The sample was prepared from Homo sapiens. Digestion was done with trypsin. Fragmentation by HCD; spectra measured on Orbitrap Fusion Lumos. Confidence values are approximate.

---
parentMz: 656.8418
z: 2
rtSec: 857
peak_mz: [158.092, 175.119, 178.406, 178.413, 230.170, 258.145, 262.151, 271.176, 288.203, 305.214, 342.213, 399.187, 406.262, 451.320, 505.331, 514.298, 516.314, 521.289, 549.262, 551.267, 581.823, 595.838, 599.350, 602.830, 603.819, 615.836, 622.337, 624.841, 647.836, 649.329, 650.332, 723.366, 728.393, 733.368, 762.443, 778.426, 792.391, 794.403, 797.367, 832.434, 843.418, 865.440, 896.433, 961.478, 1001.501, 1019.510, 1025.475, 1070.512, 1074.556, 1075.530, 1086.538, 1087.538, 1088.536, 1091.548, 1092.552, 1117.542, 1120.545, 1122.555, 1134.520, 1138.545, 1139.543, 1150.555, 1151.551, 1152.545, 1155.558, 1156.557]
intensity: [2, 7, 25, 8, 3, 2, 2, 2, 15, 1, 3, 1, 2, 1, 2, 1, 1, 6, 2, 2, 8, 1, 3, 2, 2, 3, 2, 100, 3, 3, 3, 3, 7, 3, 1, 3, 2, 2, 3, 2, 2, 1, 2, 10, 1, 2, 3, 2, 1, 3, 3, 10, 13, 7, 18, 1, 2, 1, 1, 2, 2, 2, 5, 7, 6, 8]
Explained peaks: 175.119 [y1], 288.203 [y2], 516.314 [y4], 792.391 [y6], 406.262 [b1], 521.289 [b2], 650.332 [b3], 797.367 [b4], 896.433 [b5], 1025.475 [b6], 158.092 [y1-17], 271.176 [y2-17], 599.350 [y5-64], 728.393 [y6-64], 843.418 [y7-64], 733.368 [b4-64], 832.434 [b5-64], 961.478 [b6-64], 1074.556 [b7-64], 1120.545 [b7-18], 622.337 [a3], 624.841 [p-64(2+)], 647.836 [p-18(2+)], 305.214 [tag ion]
Proposed peptide: [TMTpro]-TDEM[Oxidation]VELR 99%
Elemental formula: C48[13C]7H94N12[15N]2O20S
Precursor error: +1.9 ppm
Share of listed intensity explained: 52%
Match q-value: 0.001
Neutral mass: 1311.669 Da
Specificity: one end was not made by the enzyme